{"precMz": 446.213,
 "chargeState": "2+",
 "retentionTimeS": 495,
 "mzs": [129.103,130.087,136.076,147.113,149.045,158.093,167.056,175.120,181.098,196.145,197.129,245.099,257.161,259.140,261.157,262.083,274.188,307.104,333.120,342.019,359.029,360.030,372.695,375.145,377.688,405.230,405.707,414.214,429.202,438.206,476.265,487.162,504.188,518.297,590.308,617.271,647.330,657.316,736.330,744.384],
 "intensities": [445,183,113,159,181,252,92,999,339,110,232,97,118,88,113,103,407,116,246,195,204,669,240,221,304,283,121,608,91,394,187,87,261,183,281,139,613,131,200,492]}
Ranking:
- M[Oxidation]PGNAMVR 99%
Modifications: oxidation on M1
Calculated mass: 890.4102 Da
Matched intensity: 48%
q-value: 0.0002
Taxon: Homo sapiens
Measured neutral mass: 890.411 Da
Labelled peaks: 158.093 = y1-NH3 | 175.120 = y1 | 181.098 = b2-CH4SO | 245.099 = b2 | 257.161 = y2-NH3 | 274.188 = y2 | 372.695 = y7²⁺ | 405.230 = y3 | 414.214 = precursor-CH4SO²⁺ | 476.265 = y4 | 590.308 = y5 | 647.330 = y6 | 744.384 = y7

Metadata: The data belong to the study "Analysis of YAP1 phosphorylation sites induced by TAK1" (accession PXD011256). The origin of the sample is Homo sapiens. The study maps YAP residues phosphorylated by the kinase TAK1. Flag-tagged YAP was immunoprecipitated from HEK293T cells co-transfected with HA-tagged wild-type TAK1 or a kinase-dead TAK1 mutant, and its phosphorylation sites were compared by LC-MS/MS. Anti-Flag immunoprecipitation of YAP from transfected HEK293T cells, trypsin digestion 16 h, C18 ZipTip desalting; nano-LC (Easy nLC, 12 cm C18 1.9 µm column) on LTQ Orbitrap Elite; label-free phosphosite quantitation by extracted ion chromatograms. Sample details: strain: HEK293T; material: cells; genotype: Flag-YAP with HA-TAK1 overexpression; extract: anti-Flag immunoprecipitate (YAP). Protein digestion was performed with trypsin. Mass spectrometer: LTQ Orbitrap Elite. Fragmentation method: HCD.